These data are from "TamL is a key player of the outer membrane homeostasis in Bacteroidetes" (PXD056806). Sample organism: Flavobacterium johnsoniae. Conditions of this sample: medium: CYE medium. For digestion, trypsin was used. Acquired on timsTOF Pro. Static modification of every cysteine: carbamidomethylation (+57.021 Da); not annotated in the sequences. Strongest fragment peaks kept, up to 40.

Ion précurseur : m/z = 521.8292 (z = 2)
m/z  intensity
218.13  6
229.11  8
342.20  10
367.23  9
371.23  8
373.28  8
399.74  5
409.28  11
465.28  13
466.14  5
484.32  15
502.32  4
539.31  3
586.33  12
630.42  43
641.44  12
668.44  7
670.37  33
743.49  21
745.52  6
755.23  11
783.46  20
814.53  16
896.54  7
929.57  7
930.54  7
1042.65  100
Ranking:
- LDAIKEILK - 99%
Formula: C48H87N11O14
Calculated mass: 1041.6434 Da
Error: +0.4 ppm
Matched intensity: 73%
Bonds covered: 8 of 8
Residues the ladder does not order: none
Interpreted peaks: [(229.11, "b2"), (373.28, "y3"), (465.28, "y8(2+)"), (484.32, "y4-H2O"), (502.32, "y4"), (630.42, "y5"), (670.37, "b6"), (743.49, "y6"), (783.46, "b7"), (814.53, "y7"), (896.54, "b8"), (929.57, "y8"), (1042.65, "prec")]